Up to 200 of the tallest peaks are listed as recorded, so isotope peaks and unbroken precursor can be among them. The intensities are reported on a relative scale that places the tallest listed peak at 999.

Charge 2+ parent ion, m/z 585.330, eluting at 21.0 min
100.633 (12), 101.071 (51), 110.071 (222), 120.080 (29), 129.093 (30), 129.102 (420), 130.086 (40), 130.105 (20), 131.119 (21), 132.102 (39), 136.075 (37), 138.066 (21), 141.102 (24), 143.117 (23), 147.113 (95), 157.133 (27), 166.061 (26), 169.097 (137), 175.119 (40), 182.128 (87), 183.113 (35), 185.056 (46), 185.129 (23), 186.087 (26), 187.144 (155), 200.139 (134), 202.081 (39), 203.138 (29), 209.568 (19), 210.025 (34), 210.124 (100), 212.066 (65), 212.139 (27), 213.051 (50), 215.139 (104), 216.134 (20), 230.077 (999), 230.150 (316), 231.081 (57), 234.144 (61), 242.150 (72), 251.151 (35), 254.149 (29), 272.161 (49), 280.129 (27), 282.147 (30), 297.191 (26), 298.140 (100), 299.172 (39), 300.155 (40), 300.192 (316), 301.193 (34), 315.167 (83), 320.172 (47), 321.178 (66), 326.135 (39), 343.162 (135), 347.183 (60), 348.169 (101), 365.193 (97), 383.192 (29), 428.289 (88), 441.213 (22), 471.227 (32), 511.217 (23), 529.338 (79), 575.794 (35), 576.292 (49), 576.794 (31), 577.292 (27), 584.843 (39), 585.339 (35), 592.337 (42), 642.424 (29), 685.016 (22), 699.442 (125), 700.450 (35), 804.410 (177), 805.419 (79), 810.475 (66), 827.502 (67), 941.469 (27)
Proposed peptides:
#1 ENVQGVVIPSK: 0.90
Modifications: none; Formula: C51H88N14O17; Calculated mass: 1168.6452 Da; Share of listed intensity explained: 21%; Bonds covered: 5 of 10; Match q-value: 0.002; Order not fixed by the main ion series: E1-V3, V6-P9
Annotated peaks:
ion	m/z
y1	147.113
y2	234.144
y6	642.424
y7	699.442
y8	827.502
b3	343.162
b4	471.227
y1-H2O	129.102
y1-NH3	130.086
y2-H2O	216.134
y8-NH3	810.475
b3-NH3	326.135
b5-NH3	511.217
a3	315.167
imm Q	101.071
y1-H2O M+1	130.105
y7 M+1	700.450

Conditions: The digestion used trypsin. Mass spectrometer: Orbitrap Fusion Lumos.